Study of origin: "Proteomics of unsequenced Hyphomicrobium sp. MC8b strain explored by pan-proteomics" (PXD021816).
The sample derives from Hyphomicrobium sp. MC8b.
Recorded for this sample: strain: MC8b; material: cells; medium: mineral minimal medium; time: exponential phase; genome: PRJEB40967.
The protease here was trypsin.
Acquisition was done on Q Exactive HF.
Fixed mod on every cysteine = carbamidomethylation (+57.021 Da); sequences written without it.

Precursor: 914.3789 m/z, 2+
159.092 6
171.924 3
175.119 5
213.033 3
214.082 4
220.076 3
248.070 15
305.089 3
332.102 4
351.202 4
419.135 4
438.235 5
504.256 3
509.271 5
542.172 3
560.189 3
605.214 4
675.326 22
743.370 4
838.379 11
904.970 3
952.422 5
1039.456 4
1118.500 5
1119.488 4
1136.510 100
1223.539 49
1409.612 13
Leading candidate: SCGNWSPSNYGGGGGSGAR
Reliability: very strong, 99%
Formula: C73H106N26O28S | Calculated monoisotopic mass: 1826.7391 Da | Mass error: +2.3 ppm | Matched intensity: 80% | Cleavages seen: 10 of 18 | From protein: Penicillin-binding protein (HYPDE_32148, N0B3M1) | Location: 454-472 | Measured neutral mass: 1826.743 Da | Stretches of unproven order: S1-C2, Y10-G13, G14-A18
Ions assigned:
1136.510,y13
1223.539,y14
248.070,b2
1409.612,y15
838.379,y10
159.092,W immonium
175.119,y1
1118.500,y13-H2O
952.422,y11
1039.456,y12
419.135,b4
332.102,int CGN
605.214,b5
1119.488,y13-NH3
504.256,y6
305.089,b3
220.076,a2